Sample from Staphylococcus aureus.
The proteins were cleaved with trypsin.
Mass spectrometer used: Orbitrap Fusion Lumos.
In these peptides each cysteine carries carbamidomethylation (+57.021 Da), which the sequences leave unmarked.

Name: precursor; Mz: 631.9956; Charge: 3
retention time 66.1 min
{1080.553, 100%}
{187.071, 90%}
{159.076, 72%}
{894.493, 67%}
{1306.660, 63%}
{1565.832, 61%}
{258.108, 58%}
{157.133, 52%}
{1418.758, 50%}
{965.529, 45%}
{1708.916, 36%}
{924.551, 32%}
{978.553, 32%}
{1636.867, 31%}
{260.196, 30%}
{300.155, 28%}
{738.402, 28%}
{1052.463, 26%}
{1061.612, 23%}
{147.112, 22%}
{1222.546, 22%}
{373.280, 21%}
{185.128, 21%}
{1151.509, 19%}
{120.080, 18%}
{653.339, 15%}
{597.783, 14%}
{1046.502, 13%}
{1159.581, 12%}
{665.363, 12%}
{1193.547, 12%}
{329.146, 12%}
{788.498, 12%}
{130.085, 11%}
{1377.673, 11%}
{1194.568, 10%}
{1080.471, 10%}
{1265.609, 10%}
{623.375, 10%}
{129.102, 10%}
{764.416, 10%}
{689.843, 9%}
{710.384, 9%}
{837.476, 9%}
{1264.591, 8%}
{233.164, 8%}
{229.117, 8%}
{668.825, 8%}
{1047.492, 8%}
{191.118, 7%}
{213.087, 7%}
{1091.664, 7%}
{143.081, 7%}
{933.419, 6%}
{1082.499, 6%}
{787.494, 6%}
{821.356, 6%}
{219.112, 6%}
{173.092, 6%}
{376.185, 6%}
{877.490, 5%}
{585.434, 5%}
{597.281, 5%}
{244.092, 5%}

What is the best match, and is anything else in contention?
DAAAFIDEHHSDVLLIK
Chance of being right: 99%

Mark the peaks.
m/z 147.11: y1
m/z 260.20: y2
m/z 373.28: y3
m/z 585.43: y5
m/z 787.49: y7
m/z 924.55: y8
m/z 1061.61: y9
m/z 653.34: y11 2+
m/z 1418.76: y12
m/z 1565.83: y13
m/z 1636.87: y14
m/z 187.07: b2
m/z 258.11: b3
m/z 329.15: b4
m/z 129.10: y1-H2O
m/z 130.09: y1-NH3
m/z 159.08: a2
m/z 143.08: int(AA)
m/z 191.12: int(AF-CO)
m/z 219.11: int(AF)
m/z 229.12: int(ID)
m/z 376.19: int(FID)
m/z 120.08: imm. F

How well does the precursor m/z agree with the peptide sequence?
From the calculated m/z, 631.9950, an error of +0.9 ppm follows.